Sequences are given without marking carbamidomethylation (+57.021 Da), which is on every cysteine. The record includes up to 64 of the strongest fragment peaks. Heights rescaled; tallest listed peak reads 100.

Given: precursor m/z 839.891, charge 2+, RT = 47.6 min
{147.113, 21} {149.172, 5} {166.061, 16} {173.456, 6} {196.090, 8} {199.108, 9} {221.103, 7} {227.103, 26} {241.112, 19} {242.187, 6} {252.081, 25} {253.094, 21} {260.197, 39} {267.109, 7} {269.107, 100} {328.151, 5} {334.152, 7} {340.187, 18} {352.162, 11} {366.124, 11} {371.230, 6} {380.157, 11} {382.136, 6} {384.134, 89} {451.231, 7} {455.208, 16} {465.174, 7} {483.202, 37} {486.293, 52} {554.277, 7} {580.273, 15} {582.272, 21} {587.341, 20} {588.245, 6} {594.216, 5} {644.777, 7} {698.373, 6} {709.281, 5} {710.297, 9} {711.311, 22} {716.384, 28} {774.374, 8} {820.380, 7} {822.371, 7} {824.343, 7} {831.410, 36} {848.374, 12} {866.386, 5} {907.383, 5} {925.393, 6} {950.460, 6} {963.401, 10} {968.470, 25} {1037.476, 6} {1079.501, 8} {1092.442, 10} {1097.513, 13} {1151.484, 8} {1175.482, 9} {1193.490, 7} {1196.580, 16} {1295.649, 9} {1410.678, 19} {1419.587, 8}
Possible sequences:
  MHDVVEHN[+0.9840]ETPELK [high, 99%]
Mods: deamidation on N8
Formula: C71H111N19O26S
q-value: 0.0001
Protein match: Large ribosomal subunit protein uL30 (rpmD, Q8RIH4)
Protein positions: 31-44
Organism: Fusobacterium nucleatum
Precursor neutral mass: 1677.767 Da
Residues the ladder does not order: P11-E12
Assignments:
147.11  y1
260.20  y2
486.29  y4
587.34  y5
716.38  y6
831.41  y7
968.47  y8
1097.51  y9
1196.58  y10
1295.65  y11
1410.68  y12
774.37  y13++
269.11  b2
384.13  b3
483.20  b4
582.27  b5
711.31  b6
848.37  b7
963.40  b8
1092.44  b9
1193.49  b10
1419.59  b12
710.30  b12++
242.19  y2-H2O
371.23  y3-H2O
698.37  y6-H2O
950.46  y8-H2O
1079.50  y9-H2O
366.12  b3-H2O
1175.48  b10-H2O
588.25  b10-H2O++
241.11  a2
455.21  a4
554.28  a5
820.38  a7
199.11  internal-TP
227.10  internal-PE
253.09  internal-HD
267.11  internal-EH
328.15  internal-ETP
340.19  internal-PEL
352.16  internal-HDV
382.14  internal-EHN[+0.9840]
451.23  internal-HDVV

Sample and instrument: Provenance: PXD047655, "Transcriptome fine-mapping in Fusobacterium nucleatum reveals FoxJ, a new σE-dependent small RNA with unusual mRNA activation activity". The sample analysed here came from Fusobacterium nucleatum subsp. nucleatum ATCC 23726. Experimental condition: strain: ATCC 23726; material: cells; genome: NZ_CP028109.1. The sample was digested using trypsin. Run on Orbitrap Fusion, fragmented with HCD.